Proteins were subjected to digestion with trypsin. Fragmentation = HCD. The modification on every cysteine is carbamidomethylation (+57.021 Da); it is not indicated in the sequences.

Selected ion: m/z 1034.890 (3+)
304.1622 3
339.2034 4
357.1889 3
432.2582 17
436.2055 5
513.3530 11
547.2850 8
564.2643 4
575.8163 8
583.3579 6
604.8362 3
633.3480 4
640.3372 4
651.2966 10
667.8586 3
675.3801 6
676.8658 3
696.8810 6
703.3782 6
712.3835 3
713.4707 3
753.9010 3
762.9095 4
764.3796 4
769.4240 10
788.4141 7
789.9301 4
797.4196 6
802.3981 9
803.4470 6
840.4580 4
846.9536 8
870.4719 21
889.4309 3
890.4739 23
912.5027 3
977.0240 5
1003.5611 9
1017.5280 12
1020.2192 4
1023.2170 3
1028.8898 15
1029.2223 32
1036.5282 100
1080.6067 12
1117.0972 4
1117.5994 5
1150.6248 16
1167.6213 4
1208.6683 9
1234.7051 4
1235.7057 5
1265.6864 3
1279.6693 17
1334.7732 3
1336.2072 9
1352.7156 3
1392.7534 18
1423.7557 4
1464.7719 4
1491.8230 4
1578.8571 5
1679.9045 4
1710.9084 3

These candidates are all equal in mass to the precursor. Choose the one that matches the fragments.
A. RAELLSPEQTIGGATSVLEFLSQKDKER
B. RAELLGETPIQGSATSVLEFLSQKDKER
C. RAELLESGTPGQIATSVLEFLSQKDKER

RAELLGETPIQGSATSVLEFLSQKDKER, candidate B.

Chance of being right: 99%
Ion assignments: {"304.1622": "y2+ +ER", "432.2582": "y3+ +K", "547.2850": "y4+ +D", "675.3801": "y5+ +K", "803.4470": "y6+ +Q", "890.4739": "y7+ +S", "1003.5611": "y8+ +L", "1150.6248": "y9+ +F", "575.8163": "y9++", "1279.6693": "y10+ +E", "640.3372": "y10++", "1392.7534": "y11+ +L", "696.8810": "y11++", "1491.8230": "y12+ +V", "1578.8571": "y13+ +S", "789.9301": "y13++", "1679.9045": "y14+ +T", "840.4580": "y14++", "1117.0972": "y20++", "1167.6213": "y21++ +T", "357.1889": "b3+ +RAE", "583.3579": "b5+ +LL", "769.4240": "b7+ +GE", "870.4719": "b8+ +T", "1080.6067": "b10+ +PI", "1208.6683": "b11+ +Q", "604.8362": "b11++", "1265.6864": "b12+ +G", "633.3480": "b12++", "1352.7156": "b13+ +S", "676.8658": "b13++", "1423.7557": "b14+ +A", "712.3835": "b14++", "762.9095": "b15++ +T", "1710.9084": "b17+ +SV", "912.5027": "b18++ +L", "977.0240": "b19++ +E", "1336.2072": "b25++", "1464.7719": "b27++ +KE", "667.8586": "b13-H2O++", "703.3782": "b14-H2O++", "753.9010": "b15-H2O++", "797.4196": "b16-H2O++", "846.9536": "b17-H2O++", "1028.8898": "prec-H2O+++", "1029.2223": "prec-NH3+++", "339.2034": "internal-PIQ", "1117.5994": "y20++ 13C"}